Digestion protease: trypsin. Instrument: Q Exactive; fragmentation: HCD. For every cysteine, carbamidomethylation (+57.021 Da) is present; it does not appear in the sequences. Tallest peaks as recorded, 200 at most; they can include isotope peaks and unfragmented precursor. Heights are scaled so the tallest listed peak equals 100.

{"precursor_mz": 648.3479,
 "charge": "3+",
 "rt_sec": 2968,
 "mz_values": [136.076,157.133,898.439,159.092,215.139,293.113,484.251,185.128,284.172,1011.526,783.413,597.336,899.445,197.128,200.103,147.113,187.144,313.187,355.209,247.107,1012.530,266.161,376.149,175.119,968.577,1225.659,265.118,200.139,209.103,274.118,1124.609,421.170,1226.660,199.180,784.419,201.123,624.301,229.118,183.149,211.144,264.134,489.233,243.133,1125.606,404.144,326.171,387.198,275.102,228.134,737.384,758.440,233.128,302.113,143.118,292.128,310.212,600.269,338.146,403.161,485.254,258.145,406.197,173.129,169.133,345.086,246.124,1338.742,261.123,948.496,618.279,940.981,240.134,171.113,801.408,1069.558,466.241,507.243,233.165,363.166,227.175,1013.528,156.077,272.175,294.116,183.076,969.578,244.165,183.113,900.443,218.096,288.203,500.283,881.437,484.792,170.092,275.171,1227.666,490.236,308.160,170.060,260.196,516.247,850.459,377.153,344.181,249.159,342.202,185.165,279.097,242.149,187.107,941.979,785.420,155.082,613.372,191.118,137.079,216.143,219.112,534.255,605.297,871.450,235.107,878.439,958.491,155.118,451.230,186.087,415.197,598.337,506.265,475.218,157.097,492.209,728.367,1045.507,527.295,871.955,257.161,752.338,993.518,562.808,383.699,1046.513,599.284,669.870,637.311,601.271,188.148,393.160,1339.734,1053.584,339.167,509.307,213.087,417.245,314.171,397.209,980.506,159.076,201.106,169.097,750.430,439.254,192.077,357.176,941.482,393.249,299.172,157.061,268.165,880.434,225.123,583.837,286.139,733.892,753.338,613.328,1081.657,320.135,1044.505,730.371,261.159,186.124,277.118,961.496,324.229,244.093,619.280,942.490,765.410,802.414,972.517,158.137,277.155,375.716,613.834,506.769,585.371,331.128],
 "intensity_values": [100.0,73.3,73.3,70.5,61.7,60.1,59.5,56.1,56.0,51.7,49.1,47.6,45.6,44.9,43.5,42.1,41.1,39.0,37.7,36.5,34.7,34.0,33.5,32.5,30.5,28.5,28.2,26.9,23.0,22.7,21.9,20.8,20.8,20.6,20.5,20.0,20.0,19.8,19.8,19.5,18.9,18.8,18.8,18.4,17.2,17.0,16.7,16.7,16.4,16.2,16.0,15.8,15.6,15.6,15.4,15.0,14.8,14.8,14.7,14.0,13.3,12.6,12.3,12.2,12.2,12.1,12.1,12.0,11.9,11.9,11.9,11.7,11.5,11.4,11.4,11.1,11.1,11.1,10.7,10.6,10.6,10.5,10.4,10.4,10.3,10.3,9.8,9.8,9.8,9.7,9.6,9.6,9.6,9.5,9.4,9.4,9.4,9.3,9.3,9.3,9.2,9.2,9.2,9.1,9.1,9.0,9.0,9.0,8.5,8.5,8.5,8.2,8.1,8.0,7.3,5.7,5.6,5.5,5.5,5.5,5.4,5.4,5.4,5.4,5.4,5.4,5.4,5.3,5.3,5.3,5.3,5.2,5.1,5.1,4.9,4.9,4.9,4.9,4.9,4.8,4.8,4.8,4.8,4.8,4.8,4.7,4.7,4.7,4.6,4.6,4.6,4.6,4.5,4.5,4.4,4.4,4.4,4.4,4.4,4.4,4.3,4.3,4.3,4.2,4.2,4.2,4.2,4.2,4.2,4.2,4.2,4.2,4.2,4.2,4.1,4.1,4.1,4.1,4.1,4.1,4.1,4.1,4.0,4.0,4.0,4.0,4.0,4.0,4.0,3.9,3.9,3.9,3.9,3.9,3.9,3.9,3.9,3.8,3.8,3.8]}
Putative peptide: LAQYEITLLDWIEAHK
ID confidence: low
Alternative assignments: LAQYELTLLDWIEAHK [low]
Observed mass: 1942.022 Da
Peaks accounted for, taking the likeliest candidate: imm. Y at 136.076 | imm. Y 13C at 137.079 | y1 at 147.113 | a2 at 157.133 | a2 13C at 158.137 | imm. W at 159.092 | b2 at 185.128 | y2-H2O at 266.161 | y2 at 284.172 | y5²⁺ at 299.172 | b3 at 313.187 | internal-IEA at 314.171 | internal-EAH-H2O at 320.135 | internal-EIT-H2O at 326.171 | internal-EAH at 338.146 | internal-LLD at 342.202 | internal-EIT at 344.181 | y3 at 355.209 | internal-AQY at 363.166 | y6-NH3²⁺ at 383.699 | internal-QYE-H2O at 403.161 | internal-YEI at 406.197 | internal-LDW at 415.197 | internal-QYE at 421.170 | internal-IEAH at 451.230 | y4-H2O at 466.241 | y4 at 484.251 | y4 13C at 485.254 | internal-AQYE at 492.209 | y8²⁺ at 506.265 | y8²⁺ 13C at 506.769 | internal-YEIT at 507.243 | internal-QYEI at 534.255 | y9²⁺ at 562.808 | y5 at 597.336 | y5 13C at 598.337 | b5 at 605.297 | y10²⁺ at 613.328 | y10²⁺ 13C at 613.834 | y11²⁺ at 669.870 | y6-H2O at 765.410 | y6 at 783.413 | y6 13C at 784.419 | y6 13C2 at 785.420 | b7-H2O at 801.408 | b7-H2O 13C at 802.414 | y14-NH3²⁺ at 871.450 | y14-NH3²⁺ 13C at 871.955 | y7-H2O at 880.434 | y7 at 898.439 | y7 13C at 899.445 | y7 13C2 at 900.443 | y8-H2O at 993.518 | y8 at 1011.526 | y8 13C at 1012.530 | y8 13C2 at 1013.528 | y9 at 1124.609 | y9 13C at 1125.606 | y10 at 1225.659 | y10 13C at 1226.660 | y10 13C2 at 1227.666 | y11 at 1338.742 | y11 13C at 1339.734